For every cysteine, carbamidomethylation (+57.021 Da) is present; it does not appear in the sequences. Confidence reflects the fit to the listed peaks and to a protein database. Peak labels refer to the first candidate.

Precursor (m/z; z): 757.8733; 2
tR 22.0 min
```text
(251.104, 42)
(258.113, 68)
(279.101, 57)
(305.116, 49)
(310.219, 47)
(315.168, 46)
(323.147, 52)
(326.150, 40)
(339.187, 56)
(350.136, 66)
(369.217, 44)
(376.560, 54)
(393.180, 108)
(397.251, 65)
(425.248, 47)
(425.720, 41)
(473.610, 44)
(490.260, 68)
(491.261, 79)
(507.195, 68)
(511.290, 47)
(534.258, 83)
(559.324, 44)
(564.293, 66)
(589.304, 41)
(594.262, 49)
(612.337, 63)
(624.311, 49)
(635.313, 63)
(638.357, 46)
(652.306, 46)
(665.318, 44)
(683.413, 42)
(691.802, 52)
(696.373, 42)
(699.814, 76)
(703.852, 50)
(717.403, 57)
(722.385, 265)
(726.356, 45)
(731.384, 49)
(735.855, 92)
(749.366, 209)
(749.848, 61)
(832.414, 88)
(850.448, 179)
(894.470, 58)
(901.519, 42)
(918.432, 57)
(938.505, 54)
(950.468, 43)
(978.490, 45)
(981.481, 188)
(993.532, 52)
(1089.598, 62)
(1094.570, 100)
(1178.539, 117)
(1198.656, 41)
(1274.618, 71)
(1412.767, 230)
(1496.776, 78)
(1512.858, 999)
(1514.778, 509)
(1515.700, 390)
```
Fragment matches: {"559.324": "y5+", "722.385": "y6+ +Y", "850.448": "y7+ +Q", "425.720": "y7++", "981.481": "y8+ +M", "1094.570": "y9+ +L", "258.113": "b3+ +AAD", "534.258": "b5+ +YL", "749.366": "precursor-NH3++"}
Proposed sequence: AADYLMQYNQGIK
Probability: 99%
Chemical formula: C67H103N17O21S; Monoisotopic mass: 1513.7235 Da; Cleavages seen: 6 of 12; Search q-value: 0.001; Order not fixed by the main ion series: A1-D3, N9-K13

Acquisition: Digestion was done with trypsin. Instrument for these spectra: timsTOF Pro.